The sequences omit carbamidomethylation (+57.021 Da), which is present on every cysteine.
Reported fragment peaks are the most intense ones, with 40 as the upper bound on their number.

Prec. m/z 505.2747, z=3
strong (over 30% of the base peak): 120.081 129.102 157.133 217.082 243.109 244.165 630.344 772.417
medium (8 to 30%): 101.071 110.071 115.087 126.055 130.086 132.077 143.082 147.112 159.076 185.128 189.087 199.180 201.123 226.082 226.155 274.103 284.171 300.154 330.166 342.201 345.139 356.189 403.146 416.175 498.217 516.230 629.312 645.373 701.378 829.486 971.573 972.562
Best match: SELIDAIAASADIPK [confident, 99%]
Mods: none; Formula: C66H112N16O24; Monoisotopic mass: 1512.8035 Da; Bonds covered: 8 of 14
Ion assignments: 147.112 = y_1, 244.165 = y_2, 630.344 = y_6, 701.378 = y_7, 772.417 = y_8, 217.082 = b_2, 330.166 = b_3, 629.312 = b_6, 129.102 = y_1-H2O, 130.086 = y_1-NH3, 226.155 = y_2-H2O, 189.087 = a_2, 274.103 = int SAD, 300.154 = int IDA, 342.201 = int LID, 345.139 = int ASAD

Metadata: enzyme=trypsin. Instrument used: Q Exactive. Fragmentation used: HCD.